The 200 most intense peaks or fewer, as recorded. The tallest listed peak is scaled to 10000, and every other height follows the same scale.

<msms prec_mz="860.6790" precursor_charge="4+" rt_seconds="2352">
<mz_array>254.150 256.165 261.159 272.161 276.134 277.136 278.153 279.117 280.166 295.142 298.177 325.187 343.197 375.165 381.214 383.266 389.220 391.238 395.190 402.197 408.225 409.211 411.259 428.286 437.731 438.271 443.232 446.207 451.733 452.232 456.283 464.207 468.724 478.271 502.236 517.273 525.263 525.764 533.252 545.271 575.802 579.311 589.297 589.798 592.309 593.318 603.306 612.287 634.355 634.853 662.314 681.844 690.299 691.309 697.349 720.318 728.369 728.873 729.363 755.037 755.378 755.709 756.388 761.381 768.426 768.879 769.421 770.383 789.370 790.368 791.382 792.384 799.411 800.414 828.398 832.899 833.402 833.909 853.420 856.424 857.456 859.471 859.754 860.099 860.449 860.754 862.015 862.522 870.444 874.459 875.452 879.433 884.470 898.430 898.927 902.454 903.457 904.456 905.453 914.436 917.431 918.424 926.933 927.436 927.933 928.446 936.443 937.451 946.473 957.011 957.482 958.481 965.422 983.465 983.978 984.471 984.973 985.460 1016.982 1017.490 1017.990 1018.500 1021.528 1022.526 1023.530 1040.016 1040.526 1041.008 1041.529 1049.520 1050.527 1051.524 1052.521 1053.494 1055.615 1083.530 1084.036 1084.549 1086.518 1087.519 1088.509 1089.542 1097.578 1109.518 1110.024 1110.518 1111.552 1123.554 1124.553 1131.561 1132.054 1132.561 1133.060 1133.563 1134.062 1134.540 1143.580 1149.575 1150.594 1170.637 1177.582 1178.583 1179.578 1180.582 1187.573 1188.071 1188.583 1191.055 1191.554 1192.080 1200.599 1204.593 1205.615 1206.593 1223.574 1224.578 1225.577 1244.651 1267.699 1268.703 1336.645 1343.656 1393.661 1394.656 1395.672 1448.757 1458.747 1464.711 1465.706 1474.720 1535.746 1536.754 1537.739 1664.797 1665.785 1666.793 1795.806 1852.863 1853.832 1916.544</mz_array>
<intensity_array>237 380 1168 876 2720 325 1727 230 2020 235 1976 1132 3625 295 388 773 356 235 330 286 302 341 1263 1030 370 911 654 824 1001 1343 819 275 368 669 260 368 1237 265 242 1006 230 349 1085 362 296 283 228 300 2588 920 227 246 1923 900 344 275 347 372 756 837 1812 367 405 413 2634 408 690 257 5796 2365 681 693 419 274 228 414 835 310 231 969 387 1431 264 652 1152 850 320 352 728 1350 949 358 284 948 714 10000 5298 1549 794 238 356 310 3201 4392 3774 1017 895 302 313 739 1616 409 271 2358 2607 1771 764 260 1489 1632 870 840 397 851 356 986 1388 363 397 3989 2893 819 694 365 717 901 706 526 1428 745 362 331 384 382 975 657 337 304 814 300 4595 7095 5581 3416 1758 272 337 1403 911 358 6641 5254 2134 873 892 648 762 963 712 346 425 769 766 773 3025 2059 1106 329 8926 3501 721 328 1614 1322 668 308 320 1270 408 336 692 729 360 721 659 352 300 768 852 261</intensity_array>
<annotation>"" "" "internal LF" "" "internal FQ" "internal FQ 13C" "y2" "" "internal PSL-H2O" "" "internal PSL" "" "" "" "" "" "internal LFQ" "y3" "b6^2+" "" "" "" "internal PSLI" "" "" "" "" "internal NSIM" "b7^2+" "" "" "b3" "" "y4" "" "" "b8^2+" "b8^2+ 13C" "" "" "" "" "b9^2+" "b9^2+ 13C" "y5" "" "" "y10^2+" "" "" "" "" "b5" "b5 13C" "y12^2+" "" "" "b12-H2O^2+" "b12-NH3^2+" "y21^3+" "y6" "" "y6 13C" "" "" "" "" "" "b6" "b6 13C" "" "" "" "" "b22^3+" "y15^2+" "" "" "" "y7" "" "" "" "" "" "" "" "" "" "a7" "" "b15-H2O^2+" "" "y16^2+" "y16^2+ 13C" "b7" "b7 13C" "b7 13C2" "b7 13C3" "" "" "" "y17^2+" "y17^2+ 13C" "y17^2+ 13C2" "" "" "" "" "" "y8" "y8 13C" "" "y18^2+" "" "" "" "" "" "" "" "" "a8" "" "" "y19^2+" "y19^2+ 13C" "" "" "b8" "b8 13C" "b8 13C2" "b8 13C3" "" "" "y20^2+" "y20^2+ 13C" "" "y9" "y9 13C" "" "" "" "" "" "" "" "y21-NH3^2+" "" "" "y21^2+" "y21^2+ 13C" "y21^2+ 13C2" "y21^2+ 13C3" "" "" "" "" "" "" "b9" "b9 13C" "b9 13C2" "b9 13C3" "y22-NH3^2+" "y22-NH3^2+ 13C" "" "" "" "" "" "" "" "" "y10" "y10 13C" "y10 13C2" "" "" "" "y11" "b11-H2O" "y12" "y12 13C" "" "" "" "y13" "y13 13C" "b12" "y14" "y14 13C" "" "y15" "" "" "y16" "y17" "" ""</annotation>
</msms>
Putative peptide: FRC[Carbamidomethyl]PEVLFQPSLIGMEAAGIHETTYNSIMK [very strong, 99%]
Modified residues: carbamidomethylation on C3
Share of listed intensity explained: 62%
Cleavages seen: 25 of 29
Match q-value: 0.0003
Precursor neutral mass: 3438.687 Da
Order not fixed by the main ion series: F1-C3, P4-E5, M29-K30

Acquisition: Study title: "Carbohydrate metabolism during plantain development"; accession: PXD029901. Species sampled: Musa AAB Group. Lyophilized fruit pulp; phenol extraction with ammonium acetate precipitation; 20 µg protein trypsin digested, C18 spin column cleanup; Ultimate 3000 UPLC with Q Exactive Orbitrap; label-free quantification in Progenesis with Mascot search. Sample conditions: material: fruit pulp; extract: phenol extraction, ammonium acetate precipitation, tryptic digest. The sample was digested using trypsin. Instrument for these spectra: Q Exactive.